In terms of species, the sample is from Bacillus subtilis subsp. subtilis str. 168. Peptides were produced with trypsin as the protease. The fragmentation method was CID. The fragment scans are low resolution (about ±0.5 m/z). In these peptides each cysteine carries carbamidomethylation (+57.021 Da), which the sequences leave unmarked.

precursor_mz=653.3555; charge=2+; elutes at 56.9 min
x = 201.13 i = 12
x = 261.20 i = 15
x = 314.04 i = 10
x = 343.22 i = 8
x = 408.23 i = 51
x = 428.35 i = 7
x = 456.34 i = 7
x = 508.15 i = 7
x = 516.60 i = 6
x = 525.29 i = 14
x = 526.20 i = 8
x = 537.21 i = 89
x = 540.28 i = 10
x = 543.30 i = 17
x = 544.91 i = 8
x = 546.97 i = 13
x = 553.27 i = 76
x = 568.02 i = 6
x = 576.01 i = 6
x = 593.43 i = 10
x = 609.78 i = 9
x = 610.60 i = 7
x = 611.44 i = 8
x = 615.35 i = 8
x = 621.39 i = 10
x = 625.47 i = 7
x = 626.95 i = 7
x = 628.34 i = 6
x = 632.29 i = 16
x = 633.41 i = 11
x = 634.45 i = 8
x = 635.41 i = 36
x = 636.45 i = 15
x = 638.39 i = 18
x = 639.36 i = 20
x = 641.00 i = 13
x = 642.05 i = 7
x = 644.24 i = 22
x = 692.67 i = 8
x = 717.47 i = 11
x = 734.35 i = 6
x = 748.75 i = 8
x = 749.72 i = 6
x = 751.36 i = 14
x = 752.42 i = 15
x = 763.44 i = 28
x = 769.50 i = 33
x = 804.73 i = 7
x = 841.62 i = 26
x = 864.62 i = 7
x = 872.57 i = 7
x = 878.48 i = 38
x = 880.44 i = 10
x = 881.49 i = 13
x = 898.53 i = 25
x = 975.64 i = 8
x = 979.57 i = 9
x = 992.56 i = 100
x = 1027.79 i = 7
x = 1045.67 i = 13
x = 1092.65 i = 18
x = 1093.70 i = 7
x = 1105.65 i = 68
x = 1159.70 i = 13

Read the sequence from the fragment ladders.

A neutral mass of 1304.696 Da follows from the precursor at m/z 653.3555 with charge 2+.

From a start of water plus a proton (19.018), the y ions read from the C-terminal end:
y2 261.20: +242.18 = tentatively E + L/I, or K/Q + N, order unknown
y3 408.23: +147.03 = F
y4 537.21: +128.98 = E
y6 763.44: +226.23 = tentatively E + P, or L/I + L/I, order unknown
y7 878.48: +115.04 = D
y8 992.56: +114.08 = N
y9 1105.65: +113.09 = L/I
MH+ - last y ion: 200.05 = tentatively A + E, or L/I + S, or T + V, order unknown

b series read N-terminus first; origin at a proton (1.007):
b2 201.13: +200.12 = tentatively A + E, or L/I + S, or T + V, order unknown
b4 428.35: +227.22 = tentatively A + R, or K/Q + V, or L/I + N, order unknown
b5 543.30: +114.95 = D
b7 769.50: +226.20 = tentatively E + P, or L/I + L/I, order unknown
b8 898.53: +129.03 = E
b9 1045.67: +147.14 = F
b10 1159.70: +114.03 = N
MH+ minus water minus the last b ion: 127.99 = K/Q

The steps fix [gap 200.12]LND[gap 226.20]EFN(K/Q), where a mass stands for residues that they leave open. L stands for leucine or isoleucine, which have the same mass.

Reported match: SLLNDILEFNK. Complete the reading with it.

The gap of 200.12 is SL, calculated 200.116.
The gap of 226.20 is IL, calculated 226.168.
The peptide's calculated mass is 1304.698 Da.

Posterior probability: 99%
Interpreted peaks:
261.20: y2
408.23: y3
537.21: y4
763.44: y6
878.48: y7
992.56: y8
1105.65: y9
553.27: y9^2
609.78: y10^2
201.13: b2
428.35: b4
543.30: b5
769.50: b7
898.53: b8
1045.67: b9
1159.70: b10
975.64: y8-NH3
525.29: b5-H2O
638.39: b6-H2O
639.36: b6-NH3
752.42: b7-NH3
880.44: b8-H2O
881.49: b8-NH3
628.34: a6
644.24: precursor-H2O^2